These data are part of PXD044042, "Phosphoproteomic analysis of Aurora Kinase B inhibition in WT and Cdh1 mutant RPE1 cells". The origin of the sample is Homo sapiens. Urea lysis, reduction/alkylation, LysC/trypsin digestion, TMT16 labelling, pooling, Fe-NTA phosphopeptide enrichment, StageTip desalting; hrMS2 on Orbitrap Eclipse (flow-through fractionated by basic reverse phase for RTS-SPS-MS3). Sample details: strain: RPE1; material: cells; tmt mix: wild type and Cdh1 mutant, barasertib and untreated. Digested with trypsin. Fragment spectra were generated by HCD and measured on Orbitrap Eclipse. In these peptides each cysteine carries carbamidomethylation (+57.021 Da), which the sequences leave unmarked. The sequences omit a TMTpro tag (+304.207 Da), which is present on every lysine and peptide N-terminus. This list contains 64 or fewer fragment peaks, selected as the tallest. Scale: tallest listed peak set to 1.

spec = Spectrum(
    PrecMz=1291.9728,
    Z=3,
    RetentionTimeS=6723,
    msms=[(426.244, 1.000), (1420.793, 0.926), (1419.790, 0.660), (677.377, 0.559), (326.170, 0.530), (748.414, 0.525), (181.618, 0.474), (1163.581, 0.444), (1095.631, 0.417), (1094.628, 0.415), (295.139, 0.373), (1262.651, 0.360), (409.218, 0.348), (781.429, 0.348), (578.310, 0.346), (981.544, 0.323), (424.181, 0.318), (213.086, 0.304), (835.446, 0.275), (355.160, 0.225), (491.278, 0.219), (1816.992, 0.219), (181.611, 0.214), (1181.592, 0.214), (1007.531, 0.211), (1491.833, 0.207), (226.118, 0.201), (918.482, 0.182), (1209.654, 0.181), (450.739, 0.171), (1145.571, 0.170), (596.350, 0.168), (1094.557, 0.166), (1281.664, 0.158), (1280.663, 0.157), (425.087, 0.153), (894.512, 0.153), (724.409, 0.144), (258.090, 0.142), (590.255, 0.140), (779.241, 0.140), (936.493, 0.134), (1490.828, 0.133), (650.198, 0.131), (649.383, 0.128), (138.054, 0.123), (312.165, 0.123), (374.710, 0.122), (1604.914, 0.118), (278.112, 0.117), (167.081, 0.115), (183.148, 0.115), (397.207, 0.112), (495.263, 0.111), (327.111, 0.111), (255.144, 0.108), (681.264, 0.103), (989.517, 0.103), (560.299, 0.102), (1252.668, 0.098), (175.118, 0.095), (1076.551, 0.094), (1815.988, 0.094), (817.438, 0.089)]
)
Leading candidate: GESVASTASSVPCS(+79.97)PQEPDLAPLDLSLGGAGIPGPR - 0.99
Theoretical neutral mass: 3872.8828 Da; Error: +3.6 ppm; Backbone bonds with an ion: 22 of 35; Protein match: Coiled-coil domain-containing protein 9B (CCDC9B, Q6ZUT6); Observed mass: 3872.897 Da; Residues the ladder does not order: G1-E2, P12-E17, P18-L20, P22-L23, G29-A30, G31-I32, P33-P35
Peak assignments:
- y1, 175.118
- y4, 426.244
- y6, 596.350
- y8, 724.409
- y9, 781.429
- y10, 894.512
- y11, 981.544
- y12, 1094.628
- y13, 1209.654
- y15, 1419.790
- y16, 1490.828
- y19, 1815.988
- b2, 491.278
- b3, 578.310
- b4, 677.377
- b5, 748.414
- b6, 835.446
- b7, 936.493
- b8, 1007.531
- b9, 1094.557
- b10, 1181.592
- b11, 1280.663
- y2-17, 255.144
- y3-17, 312.165
- y4-17, 409.218
- b3-18, 560.299
- b6-18, 817.438
- b7-18, 918.482
- b8-18, 989.517
- b9-18, 1076.551
- b10-18, 1163.581
- b11-18, 1262.651
- a4, 649.383
- a11, 1252.668
- int(PD), 213.086
- int(PQ), 226.118
- int(PC), 258.090
- int(PDL), 326.170
- int(PQE), 355.160
- int(PDLA), 397.207
- int(PCS(+79.97)), 425.087
- int(PCS(+79.97)PQ), 650.198
- int(PCS(+79.97)PQE), 779.241
- y12 iso1, 1095.631
- b11 iso1, 1281.664
- y15 iso1, 1420.793
- y16 iso1, 1491.833